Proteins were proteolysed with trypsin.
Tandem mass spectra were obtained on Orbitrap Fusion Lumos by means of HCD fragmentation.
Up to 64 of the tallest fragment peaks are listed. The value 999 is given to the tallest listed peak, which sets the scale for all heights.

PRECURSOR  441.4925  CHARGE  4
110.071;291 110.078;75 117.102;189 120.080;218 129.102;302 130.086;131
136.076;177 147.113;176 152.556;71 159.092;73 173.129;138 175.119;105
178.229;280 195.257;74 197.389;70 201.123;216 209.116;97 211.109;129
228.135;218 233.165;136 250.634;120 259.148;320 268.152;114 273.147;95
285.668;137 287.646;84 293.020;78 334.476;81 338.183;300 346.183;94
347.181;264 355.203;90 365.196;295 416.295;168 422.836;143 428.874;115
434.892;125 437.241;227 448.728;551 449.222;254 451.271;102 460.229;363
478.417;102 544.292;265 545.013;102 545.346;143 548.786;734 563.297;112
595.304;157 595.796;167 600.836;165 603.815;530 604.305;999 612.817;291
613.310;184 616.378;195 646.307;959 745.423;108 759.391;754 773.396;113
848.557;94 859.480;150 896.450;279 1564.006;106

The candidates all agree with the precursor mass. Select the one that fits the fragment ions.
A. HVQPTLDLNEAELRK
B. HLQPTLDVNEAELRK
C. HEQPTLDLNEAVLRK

Choose A, HVQPTLDLNEAELRK. Matches among the b and y ions: 10 for A, 6 for B and 2 for C.

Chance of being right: 99%
Peaks accounted for: 110.071 imm H; 129.102 y1-H2O; 130.086 y1-NH3; 147.113 y1; 273.147 b5-H2O++; 347.181 b3-H2O; 365.196 b3; 416.295 y3; 437.241 precursor-NH3++++; 544.292 y9++; 545.346 y4; 563.297 b5; 600.836 y10++; 616.378 y5; 745.423 y6; 773.396 b7-H2O; 859.480 y7
Looks chimeric with: VQSLHLWNNGR (3+), giving 175.119 y1; 228.135 b2; 346.183 y3; 460.229 y4; 646.307 y5; 759.391 y6; 896.450 y7